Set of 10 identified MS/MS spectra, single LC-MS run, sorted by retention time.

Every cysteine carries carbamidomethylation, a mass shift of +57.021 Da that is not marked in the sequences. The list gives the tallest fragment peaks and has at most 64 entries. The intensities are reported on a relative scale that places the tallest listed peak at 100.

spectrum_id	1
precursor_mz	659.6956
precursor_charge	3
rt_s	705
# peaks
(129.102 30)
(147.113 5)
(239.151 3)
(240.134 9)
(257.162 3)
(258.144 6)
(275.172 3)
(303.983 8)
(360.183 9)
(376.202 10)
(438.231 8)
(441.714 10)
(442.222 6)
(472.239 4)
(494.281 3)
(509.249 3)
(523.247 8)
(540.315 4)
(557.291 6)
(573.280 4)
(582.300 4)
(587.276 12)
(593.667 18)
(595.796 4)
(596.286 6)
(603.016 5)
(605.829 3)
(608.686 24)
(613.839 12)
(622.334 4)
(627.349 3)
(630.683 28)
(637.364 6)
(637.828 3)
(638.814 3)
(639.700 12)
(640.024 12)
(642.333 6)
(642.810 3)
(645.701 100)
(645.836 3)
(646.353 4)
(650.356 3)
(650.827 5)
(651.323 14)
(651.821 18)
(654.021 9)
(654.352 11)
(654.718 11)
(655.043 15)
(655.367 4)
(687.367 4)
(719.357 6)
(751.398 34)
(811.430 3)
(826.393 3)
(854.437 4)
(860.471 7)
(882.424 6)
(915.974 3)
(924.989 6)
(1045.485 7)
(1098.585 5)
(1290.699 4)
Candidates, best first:
- KEVDSKPVSQKPPPPSEK (firm, 99%)
Explained peaks:
- 129.102: y1-H2O
- 147.113: y1
- 240.134: b2-H2O
- 258.144: b2
- 376.202: y7^2
- 472.239: b4
- 540.315: internal PVSQK
- 557.291: y5
- 613.839: b11^2
- 637.364: internal PVSQKP
- 654.021: precursor-NH3^3
- 654.352: y6
- 687.367: b6
- 751.398: y7
- 860.471: y16^2
- 915.974: b17^2
- 924.989: y17^2
- 1098.585: b10
- 1290.699: y12
Probably mixed in: RSSPPGHYYQK [z=2] - y2 275.172, y3 438.231, b6 582.300, b7 719.357, b8 882.424, b9 1045.485

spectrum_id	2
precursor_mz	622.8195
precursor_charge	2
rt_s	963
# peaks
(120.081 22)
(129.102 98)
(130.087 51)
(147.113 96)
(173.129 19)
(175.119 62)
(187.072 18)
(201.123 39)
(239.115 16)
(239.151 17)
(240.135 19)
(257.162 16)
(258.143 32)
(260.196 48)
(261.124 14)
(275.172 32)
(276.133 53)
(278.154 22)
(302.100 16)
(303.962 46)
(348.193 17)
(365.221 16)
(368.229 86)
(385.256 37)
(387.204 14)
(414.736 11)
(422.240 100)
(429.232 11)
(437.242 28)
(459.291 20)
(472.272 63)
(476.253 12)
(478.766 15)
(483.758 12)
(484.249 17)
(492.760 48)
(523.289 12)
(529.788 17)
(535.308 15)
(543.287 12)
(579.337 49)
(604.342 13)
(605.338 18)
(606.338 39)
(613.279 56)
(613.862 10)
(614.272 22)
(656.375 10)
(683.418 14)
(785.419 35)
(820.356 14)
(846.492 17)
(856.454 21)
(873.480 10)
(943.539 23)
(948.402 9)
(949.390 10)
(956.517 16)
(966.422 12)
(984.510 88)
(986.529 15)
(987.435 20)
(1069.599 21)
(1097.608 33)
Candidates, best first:
- ADDPYAHLSKK (firm, 99%)
Explained peaks:
- 129.102: y1-H2O
- 130.087: y1-NH3
- 147.113: y1
- 187.072: b2
- 302.100: b3
- 414.736: y7-H2O^2
- 472.272: y8^2
- 529.788: y9^2
- 683.418: y6
- 846.492: y7
- 943.539: y8
Probably mixed in: RKEEIEAQIK [z=2] - y2 260.196, y4 459.291, b4 543.287, b5 656.375, b6 785.419, b7 856.454, b8 984.510

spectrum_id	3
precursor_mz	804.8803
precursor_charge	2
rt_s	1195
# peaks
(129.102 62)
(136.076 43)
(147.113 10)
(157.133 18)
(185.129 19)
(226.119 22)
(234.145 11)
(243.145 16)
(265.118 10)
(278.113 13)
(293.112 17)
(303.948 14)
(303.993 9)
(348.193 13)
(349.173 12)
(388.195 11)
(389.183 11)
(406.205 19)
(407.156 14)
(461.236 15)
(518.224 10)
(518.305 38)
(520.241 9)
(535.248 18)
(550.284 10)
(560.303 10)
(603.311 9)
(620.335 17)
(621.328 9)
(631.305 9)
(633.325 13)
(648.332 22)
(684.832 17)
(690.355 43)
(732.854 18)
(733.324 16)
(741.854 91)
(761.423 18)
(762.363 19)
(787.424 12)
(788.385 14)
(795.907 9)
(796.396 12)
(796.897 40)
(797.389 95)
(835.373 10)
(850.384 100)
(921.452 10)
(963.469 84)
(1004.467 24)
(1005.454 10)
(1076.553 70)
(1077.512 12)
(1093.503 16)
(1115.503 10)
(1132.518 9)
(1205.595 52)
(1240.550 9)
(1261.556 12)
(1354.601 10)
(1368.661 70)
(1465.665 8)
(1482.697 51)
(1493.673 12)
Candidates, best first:
- ALYEQNQSDVNEAK (good, 90%)
Explained peaks:
- 129.102: y1-H2O
- 136.076: imm. Y
- 147.113: y1
- 157.133: a2
- 185.129: b2
- 348.193: b3
- 461.236: y4
- 560.303: y5
- 762.363: y7
- 1004.467: y9
- 1115.503: y10-NH3
- 1132.518: y10
- 1261.556: y11

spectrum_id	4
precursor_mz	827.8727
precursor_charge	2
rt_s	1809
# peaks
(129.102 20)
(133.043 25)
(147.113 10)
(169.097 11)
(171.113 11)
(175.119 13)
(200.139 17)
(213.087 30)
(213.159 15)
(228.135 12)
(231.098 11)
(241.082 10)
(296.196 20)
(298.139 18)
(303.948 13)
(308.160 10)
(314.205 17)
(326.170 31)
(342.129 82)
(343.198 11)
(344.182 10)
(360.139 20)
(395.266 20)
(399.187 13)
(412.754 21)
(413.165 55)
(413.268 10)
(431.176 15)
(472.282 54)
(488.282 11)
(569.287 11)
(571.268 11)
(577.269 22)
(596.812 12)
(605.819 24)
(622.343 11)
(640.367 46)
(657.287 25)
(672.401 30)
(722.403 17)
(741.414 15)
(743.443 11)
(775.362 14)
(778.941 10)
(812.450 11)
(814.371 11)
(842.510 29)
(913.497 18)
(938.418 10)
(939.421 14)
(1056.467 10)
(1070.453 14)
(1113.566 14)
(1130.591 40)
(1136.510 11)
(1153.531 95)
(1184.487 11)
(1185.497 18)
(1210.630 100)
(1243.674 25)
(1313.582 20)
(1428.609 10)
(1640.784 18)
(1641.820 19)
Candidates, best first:
- NLDKDMYGDDLEAR (good, 90%)
Explained peaks:
- 175.119: y1
- 200.139: a2
- 228.135: b2
- 488.282: y4
- 775.362: y7
- 938.418: y8
- 1184.487: y10

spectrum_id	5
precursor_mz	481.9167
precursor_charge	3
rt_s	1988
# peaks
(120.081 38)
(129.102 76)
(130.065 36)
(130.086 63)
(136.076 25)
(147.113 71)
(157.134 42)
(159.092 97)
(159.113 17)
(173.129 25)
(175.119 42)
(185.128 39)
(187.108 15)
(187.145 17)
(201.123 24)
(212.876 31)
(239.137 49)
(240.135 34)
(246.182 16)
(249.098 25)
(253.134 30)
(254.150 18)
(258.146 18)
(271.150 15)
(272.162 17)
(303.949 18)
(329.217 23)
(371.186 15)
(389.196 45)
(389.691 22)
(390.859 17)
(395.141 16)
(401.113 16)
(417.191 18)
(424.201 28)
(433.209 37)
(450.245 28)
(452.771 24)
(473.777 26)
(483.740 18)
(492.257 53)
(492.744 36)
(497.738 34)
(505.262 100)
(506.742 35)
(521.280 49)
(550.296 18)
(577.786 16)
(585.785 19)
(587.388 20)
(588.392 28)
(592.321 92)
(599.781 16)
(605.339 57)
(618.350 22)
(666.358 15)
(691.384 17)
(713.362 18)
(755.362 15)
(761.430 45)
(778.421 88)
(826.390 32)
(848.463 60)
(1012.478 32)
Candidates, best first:
- NRPHICSFWVK (firm, 99%)
Explained peaks:
- 120.081: imm. F
- 129.102: y1-H2O
- 130.086: y1-NH3
- 147.113: y1
- 159.092: imm. W
- 246.182: y2
- 253.134: b4^2
- 271.150: b2
- 389.691: b6^2
- 395.141: internal CSF
- 424.201: b7-H2O^2
- 433.209: b7^2
- 497.738: b8-H2O^2
- 505.262: b4
- 506.742: b8^2
- 599.781: b9^2
- 618.350: b5
- 666.358: y5
- 826.390: y6
- 1012.478: b8

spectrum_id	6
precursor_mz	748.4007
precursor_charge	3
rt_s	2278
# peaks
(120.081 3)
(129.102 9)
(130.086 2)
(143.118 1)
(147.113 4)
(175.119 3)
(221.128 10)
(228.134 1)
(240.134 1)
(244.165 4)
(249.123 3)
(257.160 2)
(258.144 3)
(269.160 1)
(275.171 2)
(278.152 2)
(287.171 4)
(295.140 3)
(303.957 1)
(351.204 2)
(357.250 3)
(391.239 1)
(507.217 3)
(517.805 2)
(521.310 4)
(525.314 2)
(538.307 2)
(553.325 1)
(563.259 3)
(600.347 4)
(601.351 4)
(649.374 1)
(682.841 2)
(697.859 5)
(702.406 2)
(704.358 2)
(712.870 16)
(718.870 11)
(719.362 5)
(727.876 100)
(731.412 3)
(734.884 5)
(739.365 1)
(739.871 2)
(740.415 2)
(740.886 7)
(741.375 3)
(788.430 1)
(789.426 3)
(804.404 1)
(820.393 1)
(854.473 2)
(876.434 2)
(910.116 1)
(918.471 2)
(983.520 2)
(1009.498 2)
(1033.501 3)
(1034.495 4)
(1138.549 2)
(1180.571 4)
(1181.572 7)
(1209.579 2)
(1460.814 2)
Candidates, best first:
- KLVHDKELAAEDEQVFLMK (good, 90%)
Explained peaks:
- 120.081: imm. F
- 129.102: y1-H2O
- 130.086: y1-NH3
- 147.113: y1
- 278.152: y2
- 391.239: y3
- 517.805: b9^2
- 538.307: y4
- 553.325: b10^2
- 739.871: b13^2
- 918.471: b16-NH3^2
- 983.520: b17^2
- 1009.498: y8
- 1138.549: y9
- 1209.579: y10

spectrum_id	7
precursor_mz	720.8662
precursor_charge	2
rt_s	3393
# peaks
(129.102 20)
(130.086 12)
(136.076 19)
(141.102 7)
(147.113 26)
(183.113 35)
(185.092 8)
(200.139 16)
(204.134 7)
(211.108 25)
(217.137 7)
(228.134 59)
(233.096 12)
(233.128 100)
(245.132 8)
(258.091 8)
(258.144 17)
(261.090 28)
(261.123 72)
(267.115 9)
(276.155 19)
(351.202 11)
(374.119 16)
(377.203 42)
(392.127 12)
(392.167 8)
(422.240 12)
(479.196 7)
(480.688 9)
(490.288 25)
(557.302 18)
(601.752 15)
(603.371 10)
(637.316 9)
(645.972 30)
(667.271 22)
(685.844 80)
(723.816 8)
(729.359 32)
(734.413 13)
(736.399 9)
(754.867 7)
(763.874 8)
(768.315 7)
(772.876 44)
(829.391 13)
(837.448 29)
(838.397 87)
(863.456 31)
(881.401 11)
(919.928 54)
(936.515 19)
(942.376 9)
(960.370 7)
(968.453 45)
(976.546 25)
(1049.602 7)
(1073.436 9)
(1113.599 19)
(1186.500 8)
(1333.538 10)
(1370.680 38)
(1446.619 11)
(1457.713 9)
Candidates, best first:
- EMMLVTSGAVAFGK (good, 90%)
Explained peaks:
- 129.102: y1-H2O
- 130.086: y1-NH3
- 147.113: y1
- 204.134: y2
- 233.096: a2
- 261.090: b2
- 351.202: y3
- 374.119: b3-H2O
- 392.127: b3
- 422.240: y4
- 736.399: y8
- 837.448: y9
- 936.515: y10
- 1049.602: y11
Probably mixed in: INPYMSSPCHIEMILTEK [z=3] - b2 228.134, y2 276.155, y3 377.203, y4 490.288, y5 603.371, y6 734.413, y7 863.456, y9 1113.599, y11 1370.680, y12 1457.713

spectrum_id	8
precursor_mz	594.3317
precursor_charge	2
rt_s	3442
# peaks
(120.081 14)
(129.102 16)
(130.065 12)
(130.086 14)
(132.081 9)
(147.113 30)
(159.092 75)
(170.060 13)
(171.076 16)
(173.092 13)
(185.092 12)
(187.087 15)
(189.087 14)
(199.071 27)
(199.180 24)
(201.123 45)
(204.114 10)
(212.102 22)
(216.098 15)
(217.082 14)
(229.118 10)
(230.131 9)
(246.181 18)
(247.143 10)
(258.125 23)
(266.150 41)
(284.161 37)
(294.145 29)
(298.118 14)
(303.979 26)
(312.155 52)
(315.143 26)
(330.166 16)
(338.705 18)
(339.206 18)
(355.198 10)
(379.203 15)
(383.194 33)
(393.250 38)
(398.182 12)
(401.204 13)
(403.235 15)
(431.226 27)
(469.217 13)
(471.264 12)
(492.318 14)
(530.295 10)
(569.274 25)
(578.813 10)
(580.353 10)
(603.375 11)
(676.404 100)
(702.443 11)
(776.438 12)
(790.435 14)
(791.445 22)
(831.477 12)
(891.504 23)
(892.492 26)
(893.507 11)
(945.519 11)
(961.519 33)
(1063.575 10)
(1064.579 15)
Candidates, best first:
- DLQEVIELTK (good, 90%)
Explained peaks:
- 129.102: y1-H2O
- 130.086: y1-NH3
- 147.113: y1
- 201.123: a2
- 229.118: b2
- 471.264: y8-H2O^2
- 603.375: y5
- 702.443: y6
- 831.477: y7

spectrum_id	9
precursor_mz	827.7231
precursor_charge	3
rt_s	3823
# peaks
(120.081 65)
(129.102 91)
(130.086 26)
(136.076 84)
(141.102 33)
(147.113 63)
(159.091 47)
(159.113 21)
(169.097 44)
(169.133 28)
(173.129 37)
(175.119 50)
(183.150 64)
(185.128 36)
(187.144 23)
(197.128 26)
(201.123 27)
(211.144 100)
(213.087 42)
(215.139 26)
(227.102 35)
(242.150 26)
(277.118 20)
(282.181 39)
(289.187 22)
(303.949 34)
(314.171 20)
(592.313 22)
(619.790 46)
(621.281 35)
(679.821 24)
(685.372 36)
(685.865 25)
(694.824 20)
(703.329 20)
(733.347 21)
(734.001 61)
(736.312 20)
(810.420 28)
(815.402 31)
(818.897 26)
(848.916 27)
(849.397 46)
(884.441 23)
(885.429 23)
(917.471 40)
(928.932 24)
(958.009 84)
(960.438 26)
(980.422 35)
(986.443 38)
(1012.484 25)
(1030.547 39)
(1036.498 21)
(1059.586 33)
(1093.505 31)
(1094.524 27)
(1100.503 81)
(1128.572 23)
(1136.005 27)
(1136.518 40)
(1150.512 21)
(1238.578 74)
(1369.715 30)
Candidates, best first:
- LPAPMDCPAGLHQLMLDCWQK (firm, 99%)
Explained peaks:
- 129.102: y1-H2O
- 130.086: y1-NH3
- 147.113: y1
- 159.091: imm. W
- 183.150: a2
- 211.144: b2
- 242.150: internal AGL
- 282.181: b3
- 621.281: y4
- 679.821: y10^2
- 694.824: b13^2
- 734.001: y18^3
- 736.312: y5
- 848.916: y14^2
- 849.397: y6
- 928.932: y15^2
- 980.422: y7
- 986.443: y16^2
- 1093.505: y8
- 1100.503: y18^2
- 1136.005: y19^2

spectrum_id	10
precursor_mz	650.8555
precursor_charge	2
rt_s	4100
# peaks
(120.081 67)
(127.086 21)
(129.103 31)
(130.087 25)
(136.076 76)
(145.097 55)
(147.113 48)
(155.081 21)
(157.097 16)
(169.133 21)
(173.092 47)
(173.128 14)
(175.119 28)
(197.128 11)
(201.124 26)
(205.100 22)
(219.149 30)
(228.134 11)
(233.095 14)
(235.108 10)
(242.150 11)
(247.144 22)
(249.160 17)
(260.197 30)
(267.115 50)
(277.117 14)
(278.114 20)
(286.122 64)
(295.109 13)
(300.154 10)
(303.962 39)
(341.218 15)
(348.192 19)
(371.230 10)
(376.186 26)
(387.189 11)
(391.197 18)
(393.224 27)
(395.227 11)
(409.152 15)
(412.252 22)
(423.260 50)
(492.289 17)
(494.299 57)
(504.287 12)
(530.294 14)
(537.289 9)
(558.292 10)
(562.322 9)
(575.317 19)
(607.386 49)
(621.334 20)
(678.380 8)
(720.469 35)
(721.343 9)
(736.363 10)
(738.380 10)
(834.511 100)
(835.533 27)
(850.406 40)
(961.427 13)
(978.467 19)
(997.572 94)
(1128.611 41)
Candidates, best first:
- ATMYNLLAYIK (firm, 99%)
Explained peaks:
- 129.103: y1-H2O
- 130.087: y1-NH3
- 136.076: imm. Y
- 145.097: a2
- 147.113: y1
- 155.081: b2-H2O
- 173.092: b2
- 205.100: internal TM-CO
- 228.134: internal NL
- 233.095: internal TM
- 235.108: internal AY
- 260.197: y2
- 267.115: internal MY-CO
- 278.114: internal YN
- 286.122: b3-H2O
- 295.109: internal MY
- 341.218: internal NLL
- 348.192: internal LAY
- 391.197: internal YNL
- 409.152: internal MYN
- 412.252: internal NLLA
- 423.260: y3
- 494.299: y4
- 607.386: y5
- 720.469: y6
- 834.511: y7
- 997.572: y8
- 1128.611: y9

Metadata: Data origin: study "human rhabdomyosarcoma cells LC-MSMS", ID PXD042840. Source species: Homo sapiens. The proteins had been digested by trypsin. Acquisition: HCD on Q Exactive HF.